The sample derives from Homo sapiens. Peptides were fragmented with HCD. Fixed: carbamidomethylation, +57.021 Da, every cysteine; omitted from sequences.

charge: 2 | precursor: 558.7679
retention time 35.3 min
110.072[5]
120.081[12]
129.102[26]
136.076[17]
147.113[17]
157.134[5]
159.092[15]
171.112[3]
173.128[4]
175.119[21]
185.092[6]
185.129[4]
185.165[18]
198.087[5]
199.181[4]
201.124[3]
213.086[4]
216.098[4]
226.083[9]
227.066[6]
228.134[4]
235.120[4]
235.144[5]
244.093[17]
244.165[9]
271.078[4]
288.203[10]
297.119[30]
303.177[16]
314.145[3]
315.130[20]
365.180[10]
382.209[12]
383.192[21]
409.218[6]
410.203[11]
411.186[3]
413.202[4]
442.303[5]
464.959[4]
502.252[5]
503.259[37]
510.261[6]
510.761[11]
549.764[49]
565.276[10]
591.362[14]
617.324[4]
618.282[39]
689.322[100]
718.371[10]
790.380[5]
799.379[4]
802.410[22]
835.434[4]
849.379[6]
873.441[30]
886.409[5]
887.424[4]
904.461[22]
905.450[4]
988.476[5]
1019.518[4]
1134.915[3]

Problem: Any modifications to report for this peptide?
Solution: Yes, this peptide carries deamidation on N2.

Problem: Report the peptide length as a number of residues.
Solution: Peptide length = 10 residues.

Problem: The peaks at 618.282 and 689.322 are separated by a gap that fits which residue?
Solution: Delta = 71.040; match: alanine (A) (residue mass 71.037).

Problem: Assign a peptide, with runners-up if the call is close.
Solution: QN(deam)AIADAEQR
Confidence in the match: 0.90
Could also be: Q(deam)NAIADAEQR (confidence 0.10)
Positional isomers that this scan does not fully resolve.

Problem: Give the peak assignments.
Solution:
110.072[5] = ?
120.081[12] = ?
129.102[26] = ?
136.076[17] = ?
147.113[17] = ?
157.134[5] = internal AI-CO
159.092[15] = ?
171.112[3] = ?
173.128[4] = ?
175.119[21] = y1
185.092[6] = ?
185.129[4] = internal AI
185.165[18] = ?
198.087[5] = ?
199.181[4] = ?
201.124[3] = ?
213.086[4] = ?
216.098[4] = a2
226.083[9] = b2-H2O
227.066[6] = b2-NH3
228.134[4] = ?
235.120[4] = ?
235.144[5] = ?
244.093[17] = b2
244.165[9] = ?
271.078[4] = ?
288.203[10] = ?
297.119[30] = b3-H2O
303.177[16] = y2
314.145[3] = ?
315.130[20] = b3
365.180[10] = ?
382.209[12] = ?
383.192[21] = ?
409.218[6] = ?
410.203[11] = b4-H2O
411.186[3] = b4-NH3
413.202[4] = ?
442.303[5] = ?
464.959[4] = ?
502.252[5] = ?
503.259[37] = y4
510.261[6] = ?
510.761[11] = ?
549.764[49] = prec-H2O(2+)
565.276[10] = ?
591.362[14] = ?
617.324[4] = ?
618.282[39] = y5
689.322[100] = y6
718.371[10] = ?
790.380[5] = ?
799.379[4] = ?
802.410[22] = y7
835.434[4] = ?
849.379[6] = ?
873.441[30] = y8
886.409[5] = ?
887.424[4] = ?
904.461[22] = ?
905.450[4] = ?
988.476[5] = y9
1019.518[4] = ?
1134.915[3] = ?

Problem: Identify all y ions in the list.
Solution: y1, y2, y4, y5, y6, y7, y8 and y9.

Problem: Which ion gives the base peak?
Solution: You are looking at y6 at m/z 689.322, which corresponds to the last 6 residues (ADAEQR), charge 1+.

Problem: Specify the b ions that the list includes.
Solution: b2 and b3.